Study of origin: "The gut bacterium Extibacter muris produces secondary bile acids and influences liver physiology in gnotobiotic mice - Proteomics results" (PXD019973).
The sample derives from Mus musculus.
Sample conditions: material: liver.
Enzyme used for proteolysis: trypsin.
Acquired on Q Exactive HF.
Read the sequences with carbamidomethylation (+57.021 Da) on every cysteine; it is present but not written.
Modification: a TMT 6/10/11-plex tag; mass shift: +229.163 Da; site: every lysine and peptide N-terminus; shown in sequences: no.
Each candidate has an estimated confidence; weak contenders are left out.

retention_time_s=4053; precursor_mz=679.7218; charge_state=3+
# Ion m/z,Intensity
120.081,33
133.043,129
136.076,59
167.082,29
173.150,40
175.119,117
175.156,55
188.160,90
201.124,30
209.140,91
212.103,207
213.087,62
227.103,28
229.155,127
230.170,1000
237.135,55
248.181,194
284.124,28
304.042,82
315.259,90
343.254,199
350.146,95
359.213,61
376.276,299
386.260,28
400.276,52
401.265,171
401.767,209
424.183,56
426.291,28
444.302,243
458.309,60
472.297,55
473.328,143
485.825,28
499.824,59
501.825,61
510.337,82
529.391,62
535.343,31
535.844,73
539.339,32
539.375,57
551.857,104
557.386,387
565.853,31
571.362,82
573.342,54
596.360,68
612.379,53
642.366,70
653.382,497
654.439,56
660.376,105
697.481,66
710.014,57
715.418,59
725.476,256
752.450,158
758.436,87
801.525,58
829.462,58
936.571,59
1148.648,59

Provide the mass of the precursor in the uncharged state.
Computed: 2036.144 Da. Method: (m/z − 1.00728) × 3.

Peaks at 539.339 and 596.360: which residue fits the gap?
A residue mass of 57.021, that of glycine (G), matches the observed gap of 57.021.

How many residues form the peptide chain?
It has 15 residues.

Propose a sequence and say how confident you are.
ITLPAPNPDHVGGYK (99%)

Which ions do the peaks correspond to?
y1 = 376.276, y2 = 539.339, y3 = 596.360, y4 = 653.382, y5 = 752.450, b1 = 343.254, b2 = 444.302, b3 = 557.386, b4 = 654.439, b5 = 725.476, b7 = 936.571, b9 = 1148.648, b2-H2O = 426.291, b3-H2O = 539.375, a1 = 315.259, a3 = 529.391, a5 = 697.481, internal PDH = 350.146, internal PNPD = 424.183, immonium Y = 136.076, tag ion = 230.170

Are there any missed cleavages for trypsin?
The peptide contains none.

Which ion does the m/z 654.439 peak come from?
Identity of m/z 654.439: b4 - the first 4 residues (ITLP), charge 1+.

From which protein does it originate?
Electrogenic aspartate/glutamate antiporter SLC25A13, mitochondrial (Slc25a13, Q9QXX4), residues 628 to 642.